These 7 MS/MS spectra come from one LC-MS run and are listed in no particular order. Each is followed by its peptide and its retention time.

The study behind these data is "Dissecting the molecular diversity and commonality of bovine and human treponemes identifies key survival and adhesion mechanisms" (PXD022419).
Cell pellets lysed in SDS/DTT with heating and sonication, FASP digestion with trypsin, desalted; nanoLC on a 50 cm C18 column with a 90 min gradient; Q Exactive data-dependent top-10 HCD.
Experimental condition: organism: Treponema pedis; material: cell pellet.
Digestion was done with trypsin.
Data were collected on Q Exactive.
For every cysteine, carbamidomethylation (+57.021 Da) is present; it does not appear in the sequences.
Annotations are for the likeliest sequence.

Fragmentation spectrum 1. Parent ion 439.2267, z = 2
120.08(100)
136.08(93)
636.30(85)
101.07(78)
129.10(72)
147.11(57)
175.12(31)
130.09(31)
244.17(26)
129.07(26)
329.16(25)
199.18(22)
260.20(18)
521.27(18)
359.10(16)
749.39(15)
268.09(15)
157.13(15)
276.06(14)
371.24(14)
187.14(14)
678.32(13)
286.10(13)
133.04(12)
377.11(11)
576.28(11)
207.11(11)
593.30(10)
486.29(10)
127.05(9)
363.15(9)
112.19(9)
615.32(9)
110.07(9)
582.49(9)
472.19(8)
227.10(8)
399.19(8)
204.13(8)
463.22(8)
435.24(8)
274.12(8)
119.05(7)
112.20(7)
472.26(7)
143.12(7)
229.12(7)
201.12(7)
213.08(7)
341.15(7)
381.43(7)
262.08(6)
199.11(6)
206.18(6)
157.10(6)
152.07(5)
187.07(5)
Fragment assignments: 101.07 (a_2); 129.07 (b_2); 129.10 (y_1-H2O); 130.09 (y_1-NH3); 133.04 (imm. C(cam)); 147.11 (y_1); 260.20 (y_2); 359.10 (int DCT-H2O); 377.11 (int DCT); 521.27 (y_4); 636.30 (y_5); 749.39 (y_6)
Possible identities: {"GALDCTIK": "firm"}
tR = 26.9 min

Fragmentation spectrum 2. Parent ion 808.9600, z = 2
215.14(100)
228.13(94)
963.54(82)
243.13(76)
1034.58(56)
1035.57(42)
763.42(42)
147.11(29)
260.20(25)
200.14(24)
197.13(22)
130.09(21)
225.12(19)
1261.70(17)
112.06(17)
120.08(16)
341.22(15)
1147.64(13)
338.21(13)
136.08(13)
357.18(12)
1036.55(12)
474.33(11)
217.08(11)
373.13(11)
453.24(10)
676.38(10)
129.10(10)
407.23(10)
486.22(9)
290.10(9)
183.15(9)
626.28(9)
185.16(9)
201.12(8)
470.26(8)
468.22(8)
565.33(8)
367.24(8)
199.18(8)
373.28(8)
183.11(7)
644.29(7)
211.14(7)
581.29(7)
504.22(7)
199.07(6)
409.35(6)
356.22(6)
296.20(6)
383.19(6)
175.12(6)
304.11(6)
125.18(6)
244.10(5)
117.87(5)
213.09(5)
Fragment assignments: 129.10 (y_1-H2O); 130.09 (y_1-NH3); 147.11 (y_1); 183.11 (int SI-H2O); 199.07 (int DT-H2O); 200.14 (int LN-CO); 201.12 (int SI); 215.14 (a_2); 217.08 (int DT); 225.12 (b_2-H2O); 228.13 (int LN); 243.13 (b_2); 260.20 (y_2); 290.10 (int SSD); 304.11 (int SDT); 338.21 (b_3-H2O); 341.22 (int LLN); 356.22 (b_3); 373.28 (y_3); 453.24 (b_4-NH3); 470.26 (b_4); 474.33 (y_4); 565.33 (b_5-H2O); 676.38 (y_6); 763.42 (y_7); 963.54 (y_9); 1034.58 (y_10); 1261.70 (y_12)
Possible identities: {"ELLNLASISSDTILK": "firm"}
tR = 65.0 min

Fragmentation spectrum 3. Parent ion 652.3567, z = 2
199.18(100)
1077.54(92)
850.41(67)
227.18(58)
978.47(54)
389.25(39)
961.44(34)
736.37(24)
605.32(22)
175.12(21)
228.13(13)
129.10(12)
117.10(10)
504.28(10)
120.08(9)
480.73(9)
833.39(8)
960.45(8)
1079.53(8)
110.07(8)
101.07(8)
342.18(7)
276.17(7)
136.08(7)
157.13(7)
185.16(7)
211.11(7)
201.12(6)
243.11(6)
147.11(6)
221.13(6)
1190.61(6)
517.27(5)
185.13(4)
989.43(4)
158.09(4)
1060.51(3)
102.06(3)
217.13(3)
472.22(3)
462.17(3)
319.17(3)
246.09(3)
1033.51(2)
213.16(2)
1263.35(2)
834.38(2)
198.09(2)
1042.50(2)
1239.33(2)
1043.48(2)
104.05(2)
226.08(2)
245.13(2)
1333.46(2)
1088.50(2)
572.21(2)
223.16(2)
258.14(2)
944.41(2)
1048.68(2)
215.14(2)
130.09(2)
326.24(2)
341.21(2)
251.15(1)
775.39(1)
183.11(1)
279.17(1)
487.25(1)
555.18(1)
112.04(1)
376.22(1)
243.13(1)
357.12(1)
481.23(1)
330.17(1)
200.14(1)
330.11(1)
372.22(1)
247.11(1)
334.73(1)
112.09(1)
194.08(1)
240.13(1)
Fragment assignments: 101.07 (imm. Q); 104.05 (imm. M); 112.09 (imm. R-NH3); 158.09 (y_1-NH3); 175.12 (y_1); 185.16 (int IV-CO); 199.18 (a_2); 200.14 (int VQ-CO); 213.16 (int IV); 215.14 (int LT); 227.18 (b_2); 228.13 (int VQ); 243.11 (int QN); 246.09 (int NM); 276.17 (y_2); 326.24 (b_3); 330.17 (int TDL); 342.18 (int VQN); 372.22 (y_3-NH3); 389.25 (y_3); 462.17 (int NMTD); 480.73 (y_8-H2O²⁺); 481.23 (y_8-NH3²⁺); 487.25 (y_4-NH3); 504.28 (y_4); 605.32 (y_5); 736.37 (y_6); 833.39 (y_7-NH3); 850.41 (y_7); 960.45 (y_8-H2O); 961.44 (y_8-NH3); 978.47 (y_8); 1060.51 (y_9-NH3); 1077.54 (y_9); 1190.61 (y_10)
Possible identities: {"IIVQNMTDLTR": "firm"}
tR = 44.4 min

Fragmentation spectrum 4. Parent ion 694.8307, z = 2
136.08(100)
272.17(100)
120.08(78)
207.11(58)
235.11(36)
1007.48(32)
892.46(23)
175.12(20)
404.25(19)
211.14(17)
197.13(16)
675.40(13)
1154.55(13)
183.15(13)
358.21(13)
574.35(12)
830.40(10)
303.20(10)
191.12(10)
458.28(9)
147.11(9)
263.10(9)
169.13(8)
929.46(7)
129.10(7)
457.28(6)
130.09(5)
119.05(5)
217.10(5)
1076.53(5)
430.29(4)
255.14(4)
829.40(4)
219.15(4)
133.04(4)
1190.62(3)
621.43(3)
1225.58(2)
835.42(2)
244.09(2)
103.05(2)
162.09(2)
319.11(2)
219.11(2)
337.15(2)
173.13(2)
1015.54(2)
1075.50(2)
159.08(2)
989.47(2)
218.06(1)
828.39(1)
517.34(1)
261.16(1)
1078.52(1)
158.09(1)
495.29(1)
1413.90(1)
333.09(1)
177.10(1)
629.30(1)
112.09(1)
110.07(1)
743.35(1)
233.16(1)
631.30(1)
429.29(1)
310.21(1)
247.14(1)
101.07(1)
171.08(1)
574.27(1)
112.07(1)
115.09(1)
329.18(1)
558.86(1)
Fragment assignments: 120.08 (imm. F); 129.10 (y_1-H2O); 130.09 (y_1-NH3); 133.04 (imm. C(cam)); 136.08 (imm. Y); 147.11 (y_1); 159.08 (int TG); 191.12 (int AF-CO); 207.11 (a_2); 217.10 (b_2-H2O); 218.06 (int GC); 219.11 (int AF); 235.11 (b_2); 263.10 (int FD); 303.20 (y_3); 319.11 (int GCT); 329.18 (int GLTG); 333.09 (int DGC); 404.25 (y_4); 517.34 (y_5); 574.35 (y_6); 675.40 (y_7); 892.46 (y_9); 989.47 (y_10-H2O); 1007.48 (y_10); 1154.55 (y_11); 1225.58 (y_12)
Possible identities: {"YAFDGCTGLTGVK": "firm"}
tR = 43.2 min

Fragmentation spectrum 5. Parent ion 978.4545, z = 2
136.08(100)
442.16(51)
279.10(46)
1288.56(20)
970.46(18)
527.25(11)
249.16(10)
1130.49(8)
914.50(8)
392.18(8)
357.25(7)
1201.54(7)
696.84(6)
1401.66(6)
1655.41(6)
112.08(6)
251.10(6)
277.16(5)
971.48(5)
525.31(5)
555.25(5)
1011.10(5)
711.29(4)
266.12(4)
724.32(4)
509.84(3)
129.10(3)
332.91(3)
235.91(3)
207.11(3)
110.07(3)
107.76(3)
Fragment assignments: 110.07 (imm. H); 129.10 (y_1-H2O); 136.08 (imm. Y); 249.16 (int YI-CO); 251.10 (a_2); 266.12 (int HQ); 277.16 (int YI); 279.10 (b_2); 392.18 (int DYI); 442.16 (b_3); 525.31 (y_4); 527.25 (a_4); 555.25 (b_4); 711.29 (int PSCTHQ); 970.46 (y_8); 1130.49 (y_9); 1201.54 (y_10); 1288.56 (y_11); 1401.66 (y_12)
Possible identities: {"YDYIISACPSCTHQLK": "firm"}
tR = 39.3 min

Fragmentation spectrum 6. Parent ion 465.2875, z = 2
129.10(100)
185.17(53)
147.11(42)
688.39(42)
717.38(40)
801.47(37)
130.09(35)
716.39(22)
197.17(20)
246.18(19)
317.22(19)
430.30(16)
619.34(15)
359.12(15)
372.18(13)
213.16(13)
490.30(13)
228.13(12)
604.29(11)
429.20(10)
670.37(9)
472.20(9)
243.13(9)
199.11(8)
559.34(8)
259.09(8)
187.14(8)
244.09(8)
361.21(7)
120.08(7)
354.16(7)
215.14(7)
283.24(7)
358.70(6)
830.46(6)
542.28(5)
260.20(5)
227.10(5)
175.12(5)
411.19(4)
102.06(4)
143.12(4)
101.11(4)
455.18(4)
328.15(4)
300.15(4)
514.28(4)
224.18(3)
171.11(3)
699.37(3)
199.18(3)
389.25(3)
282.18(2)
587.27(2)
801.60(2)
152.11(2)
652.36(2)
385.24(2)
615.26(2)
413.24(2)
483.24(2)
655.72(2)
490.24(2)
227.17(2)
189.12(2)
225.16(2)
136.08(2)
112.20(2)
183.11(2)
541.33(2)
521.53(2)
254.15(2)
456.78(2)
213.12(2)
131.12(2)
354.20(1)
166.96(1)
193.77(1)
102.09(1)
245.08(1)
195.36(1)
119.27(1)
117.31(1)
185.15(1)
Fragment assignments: 101.11 (a_1); 102.06 (imm. E); 129.10 (y_1-H2O); 130.09 (y_1-NH3); 147.11 (y_1); 224.18 (b_2-H2O); 225.16 (b_2-NH3); 260.20 (y_2); 300.15 (int ELG); 317.22 (y_3); 354.16 (int IEE-H2O); 354.20 (b_3-NH3); 372.18 (int IEE); 413.24 (int ELGI); 429.20 (int EELG); 430.30 (y_4); 456.78 (p-NH3²⁺); 483.24 (b_4-NH3); 541.33 (y_5-H2O); 559.34 (y_5); 670.37 (b_6); 688.39 (y_6); 801.47 (y_7)
Possible identities: {"KIEELGIK": "firm"}
tR = 28.6 min

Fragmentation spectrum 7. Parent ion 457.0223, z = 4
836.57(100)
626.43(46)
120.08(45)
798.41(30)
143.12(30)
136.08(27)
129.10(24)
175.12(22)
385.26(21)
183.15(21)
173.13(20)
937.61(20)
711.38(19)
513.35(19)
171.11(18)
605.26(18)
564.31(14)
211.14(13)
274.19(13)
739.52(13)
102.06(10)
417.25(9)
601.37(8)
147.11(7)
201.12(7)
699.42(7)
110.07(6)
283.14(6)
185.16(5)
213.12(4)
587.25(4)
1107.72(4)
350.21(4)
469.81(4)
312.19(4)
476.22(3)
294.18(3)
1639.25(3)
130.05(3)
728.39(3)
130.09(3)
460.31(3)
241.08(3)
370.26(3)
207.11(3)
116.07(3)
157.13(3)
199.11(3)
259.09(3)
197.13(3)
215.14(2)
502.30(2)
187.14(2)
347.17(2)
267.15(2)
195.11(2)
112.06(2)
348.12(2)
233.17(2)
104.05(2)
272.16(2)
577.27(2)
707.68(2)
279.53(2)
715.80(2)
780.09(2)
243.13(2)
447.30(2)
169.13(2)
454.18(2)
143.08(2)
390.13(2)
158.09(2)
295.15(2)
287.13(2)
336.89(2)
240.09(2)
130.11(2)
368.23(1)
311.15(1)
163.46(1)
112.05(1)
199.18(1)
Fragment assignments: 102.06 (imm. E); 104.05 (imm. M); 158.09 (y_1-NH3); 175.12 (y_1); 199.11 (b_2-NH3); 272.16 (int GIT); 279.53 (y_7³⁺); 294.18 (int ITP-H2O); 312.19 (int ITP); 347.17 (b_3); 348.12 (int SME); 368.23 (y_3-NH3); 370.26 (y_6²⁺); 385.26 (y_3); 390.13 (int MEE); 460.31 (y_8-H2O²⁺); 476.22 (b_4); 513.35 (y_4); 587.25 (b_5-H2O); 605.26 (b_5); 626.43 (y_5); 739.52 (y_6); 836.57 (y_7); 937.61 (y_8); 1107.72 (y_10)
Possible identities: {"KSMEELGITPIIKPIR": "firm"}
tR = 48.3 min